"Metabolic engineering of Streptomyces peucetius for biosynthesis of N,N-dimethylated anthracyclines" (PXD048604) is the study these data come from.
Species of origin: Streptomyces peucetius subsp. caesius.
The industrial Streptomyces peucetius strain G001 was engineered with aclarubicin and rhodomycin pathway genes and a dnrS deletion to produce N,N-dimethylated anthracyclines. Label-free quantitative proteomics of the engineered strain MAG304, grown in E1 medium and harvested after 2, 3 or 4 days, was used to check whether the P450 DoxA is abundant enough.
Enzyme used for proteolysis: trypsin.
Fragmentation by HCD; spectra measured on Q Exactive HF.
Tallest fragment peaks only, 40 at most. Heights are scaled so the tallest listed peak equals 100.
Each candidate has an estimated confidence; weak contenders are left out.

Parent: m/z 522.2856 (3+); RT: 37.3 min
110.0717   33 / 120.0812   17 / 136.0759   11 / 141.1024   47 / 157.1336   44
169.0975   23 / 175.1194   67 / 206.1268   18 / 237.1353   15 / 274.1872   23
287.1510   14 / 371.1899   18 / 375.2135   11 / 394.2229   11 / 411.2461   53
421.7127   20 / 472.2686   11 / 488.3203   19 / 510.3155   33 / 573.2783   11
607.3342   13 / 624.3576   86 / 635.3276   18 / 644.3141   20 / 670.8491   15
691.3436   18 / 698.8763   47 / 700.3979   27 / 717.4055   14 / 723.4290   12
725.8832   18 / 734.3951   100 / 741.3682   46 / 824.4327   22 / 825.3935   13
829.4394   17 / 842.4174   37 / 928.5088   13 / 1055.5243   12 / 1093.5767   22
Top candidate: PAFRPGDTVNVHVR
Match confidence: 99%
Formula: C69H109N23O19
Precursor error: +5.1 ppm
Bonds covered: 10 of 13
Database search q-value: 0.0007
Taxon: Streptomyces peucetius
Peptide ends: one end was not made by the enzyme
Stretches of unproven order: F3-R4, P5-D7
Ions assigned:
110.0717   33 (imm H) / 120.0812   17 (imm F) / 136.0759   11 (unassigned) / 141.1024   47 (a2) / 157.1336   44 (unassigned)
169.0975   23 (b2) / 175.1194   67 (y1) / 206.1268   18 (y3^2+) / 237.1353   15 (internal VH) / 274.1872   23 (y2)
287.1510   14 (unassigned) / 371.1899   18 (b7^2+) / 375.2135   11 (internal AFR) / 394.2229   11 (y3-NH3) / 411.2461   53 (y3)
421.7127   20 (b8^2+) / 472.2686   11 (b4) / 488.3203   19 (unassigned) / 510.3155   33 (y4) / 573.2783   11 (unassigned)
607.3342   13 (y5-NH3) / 624.3576   86 (y5) / 635.3276   18 (unassigned) / 644.3141   20 (unassigned) / 670.8491   15 (unassigned)
691.3436   18 (unassigned) / 698.8763   47 (y12^2+) / 700.3979   27 (unassigned) / 717.4055   14 (unassigned) / 723.4290   12 (y6)
725.8832   18 (y13-NH3^2+) / 734.3951   100 (y13^2+) / 741.3682   46 (b7) / 824.4327   22 (unassigned) / 825.3935   13 (b8-NH3)
829.4394   17 (unassigned) / 842.4174   37 (b8) / 928.5088   13 (unassigned) / 1055.5243   12 (b10) / 1093.5767   22 (y10)